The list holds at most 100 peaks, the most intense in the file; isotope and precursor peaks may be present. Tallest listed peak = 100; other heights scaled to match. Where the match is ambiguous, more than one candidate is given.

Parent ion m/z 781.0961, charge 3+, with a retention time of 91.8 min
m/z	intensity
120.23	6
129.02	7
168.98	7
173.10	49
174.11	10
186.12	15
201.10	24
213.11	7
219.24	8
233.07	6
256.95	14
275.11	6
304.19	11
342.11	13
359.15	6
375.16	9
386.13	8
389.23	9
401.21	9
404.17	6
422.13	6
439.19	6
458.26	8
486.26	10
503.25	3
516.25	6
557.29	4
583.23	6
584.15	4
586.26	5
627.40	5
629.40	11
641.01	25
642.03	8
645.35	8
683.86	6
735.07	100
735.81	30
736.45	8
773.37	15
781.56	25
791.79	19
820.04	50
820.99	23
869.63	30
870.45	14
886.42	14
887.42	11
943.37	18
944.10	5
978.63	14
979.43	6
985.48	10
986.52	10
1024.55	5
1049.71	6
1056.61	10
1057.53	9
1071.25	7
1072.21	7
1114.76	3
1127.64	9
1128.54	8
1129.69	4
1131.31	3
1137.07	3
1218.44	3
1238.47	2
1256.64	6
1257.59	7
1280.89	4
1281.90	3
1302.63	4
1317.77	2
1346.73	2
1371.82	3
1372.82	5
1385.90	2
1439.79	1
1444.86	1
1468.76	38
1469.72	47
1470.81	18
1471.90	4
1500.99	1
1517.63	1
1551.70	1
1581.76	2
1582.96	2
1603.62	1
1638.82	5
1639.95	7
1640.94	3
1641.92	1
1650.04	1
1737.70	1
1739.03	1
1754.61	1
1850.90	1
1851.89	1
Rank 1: TVGQAFVGLPDEAAVLKEDLLR
ID confidence: secure
PTMs: none | Monoisotopic mass: 2340.2689 Da | Bonds covered: 17 of 21 | Protein: Uncharacterized protein LOC108708239 (LOC108708239, A0A1L8HFH1) | Residues: 29-50 | Order not shown by the fragments: T1-V2, G3-Q4, L20-R22
Assigned peaks: 173.10: a2, 201.10: b2, 386.13: b4, 401.21: y3, 439.19: b5-H2O, 458.26: y12 3+, 516.25: y4, 586.26: b6-H2O, 627.40: y5-H2O, 645.35: y5, 735.07: y13 2+, 773.37: y6, 791.79: y14 2+, 820.04: y15 2+, 869.63: y16 2+, 886.42: y7, 943.37: y17 2+, 978.63: y18 2+, 985.48: y8, 1056.61: y9, 1057.53: y9 13C, 1071.25: y20 2+, 1127.64: y10, 1256.64: y11, 1371.82: y12, 1468.76: y13, 1581.76: y14, 1582.96: y14 13C, 1638.82: y15

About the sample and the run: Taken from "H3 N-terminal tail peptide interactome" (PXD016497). Sampled organism(s): Xenopus laevis. Recorded for this sample: material: egg extract; extract: biotinylated H3.3 N-terminal tail peptide pull-down, streptavidin beads. Proteolysis: trypsin. For these measurements the instrument was Orbitrap Fusion and fragmentation was done by HCD. Fragment tolerance: 0.5 m/z.